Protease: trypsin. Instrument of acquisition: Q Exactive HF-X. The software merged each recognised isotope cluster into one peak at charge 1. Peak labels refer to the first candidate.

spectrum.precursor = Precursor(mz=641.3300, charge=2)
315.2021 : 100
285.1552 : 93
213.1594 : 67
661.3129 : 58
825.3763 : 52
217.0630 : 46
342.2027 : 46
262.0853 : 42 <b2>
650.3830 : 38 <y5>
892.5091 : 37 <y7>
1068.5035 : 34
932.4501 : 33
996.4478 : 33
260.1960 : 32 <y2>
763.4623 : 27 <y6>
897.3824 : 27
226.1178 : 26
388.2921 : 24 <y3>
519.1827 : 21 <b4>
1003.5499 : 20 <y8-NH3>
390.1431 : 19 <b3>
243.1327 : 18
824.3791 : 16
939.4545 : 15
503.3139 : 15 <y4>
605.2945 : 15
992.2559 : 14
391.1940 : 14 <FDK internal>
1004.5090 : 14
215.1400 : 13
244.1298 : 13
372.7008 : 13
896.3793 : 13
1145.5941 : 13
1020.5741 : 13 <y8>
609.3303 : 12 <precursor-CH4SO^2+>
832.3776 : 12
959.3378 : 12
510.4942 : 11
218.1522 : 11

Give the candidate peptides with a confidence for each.
* M[+15.9949]NQEIFDKIK, near certain

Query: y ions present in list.
y2, y3, y4, y5, y6, y7 and y8.

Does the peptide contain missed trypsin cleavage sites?
1 missed, following K8.

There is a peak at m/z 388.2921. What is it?
The ion y3 gives the peak at m/z 388.2921; it corresponds to the last 3 residues (KIK), charge 1+.